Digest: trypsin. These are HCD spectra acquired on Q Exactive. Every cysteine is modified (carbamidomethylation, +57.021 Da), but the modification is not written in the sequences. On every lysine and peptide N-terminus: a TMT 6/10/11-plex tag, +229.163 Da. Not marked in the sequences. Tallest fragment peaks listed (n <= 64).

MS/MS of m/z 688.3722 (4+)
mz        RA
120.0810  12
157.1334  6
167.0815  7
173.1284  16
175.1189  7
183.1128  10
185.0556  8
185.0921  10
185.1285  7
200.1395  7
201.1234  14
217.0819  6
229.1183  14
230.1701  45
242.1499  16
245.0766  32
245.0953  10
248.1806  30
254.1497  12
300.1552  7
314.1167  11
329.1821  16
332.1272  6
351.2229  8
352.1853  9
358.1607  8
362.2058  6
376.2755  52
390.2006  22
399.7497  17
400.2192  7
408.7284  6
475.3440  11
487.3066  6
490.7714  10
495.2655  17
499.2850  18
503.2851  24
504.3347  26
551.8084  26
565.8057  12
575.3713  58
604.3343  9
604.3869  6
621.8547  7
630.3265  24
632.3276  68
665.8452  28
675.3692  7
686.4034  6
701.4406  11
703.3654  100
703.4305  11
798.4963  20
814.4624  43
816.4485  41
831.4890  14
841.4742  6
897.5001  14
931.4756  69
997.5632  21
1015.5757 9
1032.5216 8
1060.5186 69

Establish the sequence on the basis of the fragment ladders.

Precursor: m/z 688.3722; charge: 4+; neutral mass: 2749.460 Da.

From the C-terminus, the y series, with water plus one proton (19.018) as its origin:
y1 376.2755: +357.2577 = K(+229.16)
y2 504.3347: +128.0592 = Q
y3 575.3713: +71.0366 = A
y4 703.4305: +128.0592 = Q
y5 831.4890: +128.0585 = Q
MH+ - last y ion: 1918.98 = a stretch that the mass alone does not identify

Beginning at a proton (1.007), read the b ions from the N-terminus:
b1 390.2006: +389.1933 = C(+57.02) with the terminal +229.16
b2 503.2851: +113.0845 = L/I
b3 632.3276: +129.0425 = E
b4 703.3654: +71.0378 = A
b5 816.4485: +113.0831 = L/I
b6 931.4756: +115.0271 = D
b7 1060.5186: +129.0430 = E

b 1060.5186 plus y 831.4890 differs from the neutral mass plus two protons by 859.47 = a stretch that the mass alone does not identify

So far the sequence reads CLEALDE[859.47]QQAQK, with masses in place of the unread parts. Leu and Ile weigh the same, so both are written L.

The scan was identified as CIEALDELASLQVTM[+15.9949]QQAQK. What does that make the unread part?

Gap 859.47 -> LASLQVTM[+15.9949] (859.447)
The peptide's calculated mass is 2749.440 Da.

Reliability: strong
Fragment ions: y1 +K at 376.2755, y2 +Q at 504.3347, y3 +A at 575.3713, y4 +Q at 703.4305, y5 +Q at 831.4890, b1 +C at 390.2006, b2 +I at 503.2851, b3 +E at 632.3276, b4 +A at 703.3654, b5 +L at 816.4485, b6 +D at 931.4756, b7 +E at 1060.5186, y2-NH3 at 487.3066, y4-NH3 at 686.4034, y5-NH3 at 814.4624, y7-CH4SO at 1015.5757, a1 at 362.2058, a3 at 604.3343, a4 at 675.3692, a7 at 1032.5216, int AL-CO at 157.1334, int SL-CO at 173.1284, int SL-H2O at 183.1128, int AL at 185.1285, int SL at 201.1234, int DE-CO at 217.0819, int LD at 229.1183, int LQ at 242.1499, int DE at 245.0766, int ALD at 300.1552, int SLQ at 329.1821, int LDE at 358.1607, int ASLQ at 400.2192, whole tag at 230.1701